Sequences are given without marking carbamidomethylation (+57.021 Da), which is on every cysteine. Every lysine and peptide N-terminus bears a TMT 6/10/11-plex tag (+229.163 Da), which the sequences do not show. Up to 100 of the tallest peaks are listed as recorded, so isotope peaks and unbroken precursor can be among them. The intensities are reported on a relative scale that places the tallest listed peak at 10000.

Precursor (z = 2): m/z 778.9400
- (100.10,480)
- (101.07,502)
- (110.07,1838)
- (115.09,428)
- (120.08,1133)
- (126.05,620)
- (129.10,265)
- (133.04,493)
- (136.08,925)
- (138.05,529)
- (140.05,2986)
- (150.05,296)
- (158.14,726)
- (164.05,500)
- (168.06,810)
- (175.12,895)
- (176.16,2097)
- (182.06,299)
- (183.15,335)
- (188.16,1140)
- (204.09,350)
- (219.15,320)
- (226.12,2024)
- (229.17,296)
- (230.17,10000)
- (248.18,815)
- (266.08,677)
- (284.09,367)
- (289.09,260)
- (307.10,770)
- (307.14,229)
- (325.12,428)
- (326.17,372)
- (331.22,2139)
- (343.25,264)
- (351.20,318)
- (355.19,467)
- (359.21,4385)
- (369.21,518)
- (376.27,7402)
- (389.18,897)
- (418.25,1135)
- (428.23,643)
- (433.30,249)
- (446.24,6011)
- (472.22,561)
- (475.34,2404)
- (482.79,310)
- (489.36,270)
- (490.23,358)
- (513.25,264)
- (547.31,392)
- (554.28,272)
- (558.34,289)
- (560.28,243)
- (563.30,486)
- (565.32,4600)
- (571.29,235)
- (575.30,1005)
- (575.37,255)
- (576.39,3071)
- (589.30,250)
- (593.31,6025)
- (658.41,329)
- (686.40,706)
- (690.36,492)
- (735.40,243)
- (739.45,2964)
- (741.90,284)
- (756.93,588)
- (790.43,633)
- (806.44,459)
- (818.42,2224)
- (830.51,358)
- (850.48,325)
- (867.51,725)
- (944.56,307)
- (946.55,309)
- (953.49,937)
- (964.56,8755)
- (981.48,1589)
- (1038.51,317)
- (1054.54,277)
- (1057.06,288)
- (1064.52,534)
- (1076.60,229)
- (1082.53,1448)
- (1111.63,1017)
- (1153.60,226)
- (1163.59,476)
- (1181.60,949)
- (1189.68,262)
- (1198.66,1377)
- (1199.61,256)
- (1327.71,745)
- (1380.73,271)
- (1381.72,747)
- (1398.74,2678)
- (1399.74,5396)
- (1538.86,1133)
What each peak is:
y1+: 376.27
y2+: 475.34
y3+: 576.39
y4+: 739.45
y5+: 867.51
y6+: 964.56
y6++: 482.79
y7+: 1111.63
y8+: 1198.66
b1+: 359.21
b2+: 446.24
b3+: 593.31
b4+: 690.36
b5+: 818.42
b6+: 981.48
b7+: 1082.53
b8+: 1181.60
y5-NH3+: 850.48
y6-H2O+: 946.55
b2-H2O+: 428.23
b3-H2O+: 575.30
b7-H2O+: 1064.52
b8-H2O+: 1163.59
a1+: 331.22
a2+: 418.25
a3+: 565.32
a5+: 790.43
a6+: 953.49
a7+: 1054.54
a8+: 1153.60
internal PQ: 226.12
internal PQY: 389.18
internal PQYT: 490.23
internal PQYTV: 589.30
immonium Q: 101.07
immonium F: 120.08
immonium Y: 136.08
whole tag: 230.17
Candidate peptides:
- ESFPQYTVK (99%)
PTMs: only the fixed ones
Chemical formula: C67[13C]8H115N13[15N]2O20
Calculated mass: 1555.8652 Da
Precursor error: +0.2 ppm
Explained intensity: 67%
Bonds covered: 8 of 8
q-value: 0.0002
Source protein: RNA helicase aquarius (NEMVEDRAFT_v1g172247, A7SMW5)
Species: Nematostella vectensis
Precursor neutral mass: 1555.865 Da

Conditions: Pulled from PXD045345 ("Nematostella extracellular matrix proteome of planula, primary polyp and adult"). Sample origin: Nematostella vectensis. The sample: material: decellularized mesoglea (extracellular matrix). Protease for the digest: trypsin. Run on Q Exactive.